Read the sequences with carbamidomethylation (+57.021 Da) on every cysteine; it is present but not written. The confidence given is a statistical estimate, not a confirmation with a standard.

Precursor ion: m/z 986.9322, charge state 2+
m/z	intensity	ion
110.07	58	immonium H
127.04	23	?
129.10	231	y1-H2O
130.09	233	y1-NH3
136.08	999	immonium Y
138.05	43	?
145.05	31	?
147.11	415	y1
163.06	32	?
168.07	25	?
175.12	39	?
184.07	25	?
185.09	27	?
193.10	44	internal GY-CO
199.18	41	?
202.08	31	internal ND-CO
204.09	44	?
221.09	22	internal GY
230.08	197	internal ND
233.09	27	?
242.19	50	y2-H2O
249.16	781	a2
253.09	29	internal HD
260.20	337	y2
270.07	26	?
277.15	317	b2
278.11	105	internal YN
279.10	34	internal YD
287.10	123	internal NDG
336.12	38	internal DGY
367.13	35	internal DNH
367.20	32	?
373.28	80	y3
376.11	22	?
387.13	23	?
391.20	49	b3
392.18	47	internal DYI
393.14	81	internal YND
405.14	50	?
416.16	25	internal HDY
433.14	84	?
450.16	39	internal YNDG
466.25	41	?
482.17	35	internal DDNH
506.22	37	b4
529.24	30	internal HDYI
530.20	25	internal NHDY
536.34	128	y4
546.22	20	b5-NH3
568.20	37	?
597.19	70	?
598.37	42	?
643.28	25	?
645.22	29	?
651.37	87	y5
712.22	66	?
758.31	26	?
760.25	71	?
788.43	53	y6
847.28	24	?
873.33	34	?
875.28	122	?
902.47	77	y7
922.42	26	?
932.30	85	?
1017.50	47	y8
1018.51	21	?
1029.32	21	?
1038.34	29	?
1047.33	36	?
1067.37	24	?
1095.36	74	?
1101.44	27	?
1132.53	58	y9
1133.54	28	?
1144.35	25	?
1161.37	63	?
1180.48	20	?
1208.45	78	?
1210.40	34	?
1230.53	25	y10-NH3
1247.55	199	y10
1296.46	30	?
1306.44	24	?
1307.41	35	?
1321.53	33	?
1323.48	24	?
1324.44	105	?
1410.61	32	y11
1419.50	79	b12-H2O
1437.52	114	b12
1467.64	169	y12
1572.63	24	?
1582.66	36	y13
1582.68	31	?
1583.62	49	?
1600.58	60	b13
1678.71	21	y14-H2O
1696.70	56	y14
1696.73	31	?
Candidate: LYNDGYDDDNHDYIIK 0.99
Modified residues: none; Error: +0.6 ppm; Matched intensity: 73%; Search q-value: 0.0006; Order not fixed by the main ion series: L1-Y2

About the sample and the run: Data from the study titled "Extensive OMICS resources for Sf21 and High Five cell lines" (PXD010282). The study covers Spodoptera frugiperda and Trichoplusia ni. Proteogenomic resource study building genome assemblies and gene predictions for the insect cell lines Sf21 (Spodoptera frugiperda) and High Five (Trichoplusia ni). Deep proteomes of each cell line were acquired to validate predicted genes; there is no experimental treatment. Proteins were subjected to digestion with trypsin. These are deconvoluted peaks, so an ion of higher charge, the precursor included, can appear at its 1+ m/z.